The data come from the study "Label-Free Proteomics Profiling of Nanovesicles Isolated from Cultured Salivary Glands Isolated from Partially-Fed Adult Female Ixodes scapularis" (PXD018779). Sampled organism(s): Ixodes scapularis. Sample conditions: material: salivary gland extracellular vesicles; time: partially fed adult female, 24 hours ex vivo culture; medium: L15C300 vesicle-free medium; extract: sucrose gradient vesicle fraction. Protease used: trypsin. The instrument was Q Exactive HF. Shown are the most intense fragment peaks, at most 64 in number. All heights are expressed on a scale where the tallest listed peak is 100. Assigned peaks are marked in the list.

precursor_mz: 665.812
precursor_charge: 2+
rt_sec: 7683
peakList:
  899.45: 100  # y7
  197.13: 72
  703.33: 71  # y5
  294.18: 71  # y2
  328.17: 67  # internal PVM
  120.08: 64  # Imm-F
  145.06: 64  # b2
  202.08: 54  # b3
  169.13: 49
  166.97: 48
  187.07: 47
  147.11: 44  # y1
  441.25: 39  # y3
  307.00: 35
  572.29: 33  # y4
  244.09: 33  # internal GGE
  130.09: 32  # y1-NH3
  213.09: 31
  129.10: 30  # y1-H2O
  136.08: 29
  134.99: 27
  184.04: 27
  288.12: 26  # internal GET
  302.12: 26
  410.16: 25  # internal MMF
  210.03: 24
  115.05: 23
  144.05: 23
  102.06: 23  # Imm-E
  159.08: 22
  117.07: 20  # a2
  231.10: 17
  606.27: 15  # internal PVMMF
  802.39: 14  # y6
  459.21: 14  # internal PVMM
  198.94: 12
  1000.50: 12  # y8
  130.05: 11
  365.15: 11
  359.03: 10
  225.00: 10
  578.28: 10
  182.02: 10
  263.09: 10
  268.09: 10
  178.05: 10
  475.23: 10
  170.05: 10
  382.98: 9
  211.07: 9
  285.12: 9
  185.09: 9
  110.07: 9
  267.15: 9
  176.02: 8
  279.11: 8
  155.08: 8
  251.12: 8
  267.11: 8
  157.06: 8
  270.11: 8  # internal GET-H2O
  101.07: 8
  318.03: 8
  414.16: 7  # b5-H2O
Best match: SGGETPVMMFFK (confidence 99%)
Modifications: none
Monoisotopic mass: 1329.6097 Da
Share of listed intensity explained: 54%
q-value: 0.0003
From protein: Translationally-controlled tumor protein homolog (A0A4D5RAI9)
Position in protein: 164-175
Measured neutral mass: 1329.609 Da